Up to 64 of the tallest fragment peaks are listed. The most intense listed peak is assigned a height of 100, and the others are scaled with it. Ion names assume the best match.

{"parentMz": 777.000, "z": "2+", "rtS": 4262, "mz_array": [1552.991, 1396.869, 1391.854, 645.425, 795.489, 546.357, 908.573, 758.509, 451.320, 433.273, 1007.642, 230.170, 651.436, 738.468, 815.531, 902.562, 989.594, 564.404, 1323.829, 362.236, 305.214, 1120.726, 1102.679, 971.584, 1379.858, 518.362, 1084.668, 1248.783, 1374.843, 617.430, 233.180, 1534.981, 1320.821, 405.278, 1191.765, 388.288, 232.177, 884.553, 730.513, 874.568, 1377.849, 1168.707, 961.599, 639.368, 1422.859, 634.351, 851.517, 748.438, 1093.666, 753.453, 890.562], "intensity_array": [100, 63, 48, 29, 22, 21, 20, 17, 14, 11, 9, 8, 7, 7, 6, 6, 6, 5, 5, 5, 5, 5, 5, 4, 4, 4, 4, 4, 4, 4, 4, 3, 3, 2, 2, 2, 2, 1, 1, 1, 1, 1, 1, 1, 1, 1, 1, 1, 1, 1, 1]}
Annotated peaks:
451.320: y1
564.404: y2
651.436: y3
738.468: y4
795.489: y5
908.573: y6
1007.642: y7
1120.726: y8
1191.765: y9
362.236: b1
433.273: b2
546.357: b3
645.425: b4
758.509: b5
815.531: b6
902.562: b7
989.594: b8
1102.679: b9
890.562: y6-H2O
884.553: b7-H2O
971.584: b8-H2O
1084.668: b9-H2O
405.278: a2
518.362: a3
617.430: a4
730.513: a5
874.568: a7
961.599: a8
1552.991: p
305.214: intact tag
Proposed peptide: (tmtpro)-GALVLGSSLK(tmtpro)
How sure: very strong, 99%
PTMs: a TMTpro tag on the N-terminus and a TMTpro tag on K10
Calculated monoisotopic mass: 1551.9845 Da
Bond coverage: 9 of 9
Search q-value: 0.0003
Measured neutral mass: 1551.985 Da
Order not fixed by the main ion series: none

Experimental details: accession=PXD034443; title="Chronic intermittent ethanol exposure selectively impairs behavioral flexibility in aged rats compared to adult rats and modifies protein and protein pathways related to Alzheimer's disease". Source species: Rattus norvegicus. Sample conditions: material: hippocampus; time: young adult (8 weeks old at start); tmt mix: ethanol gavage and water gavage rats; fraction: 20. Digestion protease: trypsin. The instrument used was Q Exactive HF.